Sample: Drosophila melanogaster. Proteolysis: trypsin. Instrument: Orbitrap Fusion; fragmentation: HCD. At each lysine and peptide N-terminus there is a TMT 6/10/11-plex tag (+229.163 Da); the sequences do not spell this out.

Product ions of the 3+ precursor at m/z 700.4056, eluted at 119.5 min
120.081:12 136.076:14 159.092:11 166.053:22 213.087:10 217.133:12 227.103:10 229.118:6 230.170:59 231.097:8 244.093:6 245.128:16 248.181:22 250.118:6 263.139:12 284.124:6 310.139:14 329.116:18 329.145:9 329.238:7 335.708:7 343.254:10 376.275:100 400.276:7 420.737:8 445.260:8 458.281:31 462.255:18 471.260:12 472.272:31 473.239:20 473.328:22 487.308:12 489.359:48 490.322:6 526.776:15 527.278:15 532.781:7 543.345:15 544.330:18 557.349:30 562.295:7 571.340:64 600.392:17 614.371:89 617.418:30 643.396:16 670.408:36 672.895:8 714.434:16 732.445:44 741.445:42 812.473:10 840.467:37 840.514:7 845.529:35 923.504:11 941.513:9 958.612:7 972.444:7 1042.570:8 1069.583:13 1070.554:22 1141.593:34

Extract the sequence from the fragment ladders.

With m/z 700.4056 and charge 3+, the precursor has a neutral mass of 2098.195 Da.

Take water plus a proton (19.018) as the start and read the y series from the C-terminus:
y1 376.275: +357.257 = K(+229.16)
y2 489.359: +113.084 = L/I
y3 617.418: +128.059 = Q
y4 732.445: +115.027 = D
y5 845.529: +113.084 = L/I
y6 958.612: +113.083 = L/I
Delta (MH+ - last y): 1140.59 = a gap, not read here

b ladder from the N-terminus, baseline proton = 1.007:
b1 343.254: +342.247 = L/I with the terminal +229.16
b2 458.281: +115.027 = D
b3 557.349: +99.068 = V
b4 614.371: +57.022 = G
b6 840.467: +226.096 = perhaps E + P (order unknown)
b7 941.513: +101.046 = T
b8 1070.554: +129.041 = E
b9 1141.593: +71.039 = A

That gives LDVG<gap 226.096>TEALLDQLK; these steps do not settle the rest. L stands for leucine or isoleucine, which have the same mass.

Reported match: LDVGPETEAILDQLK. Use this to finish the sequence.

- PE: calculated 226.095, observed 226.096
Peptide mass: 2098.193 Da (calculated).

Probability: 99%
Peaks accounted for: internal ET-H2O at 213.087, internal PE at 227.103, internal LD at 229.118, cleaved tag at 230.170, internal ET at 231.097, internal DQ at 244.093, internal GPE at 284.124, b_1 at 343.254, y_1 at 376.275, b_2 at 458.281, y_2 at 489.359, b_3 at 557.349, y_8-NH3++ at 571.340, y_3-NH3 at 600.392, b_4 at 614.371, y_3 at 617.418, y_4-H2O at 714.434, y_4 at 732.445, a_6 at 812.473, b_6 at 840.467, y_5 at 845.529, b_7-H2O at 923.504, b_7 at 941.513, y_6 at 958.612, b_8 at 1070.554, b_9 at 1141.593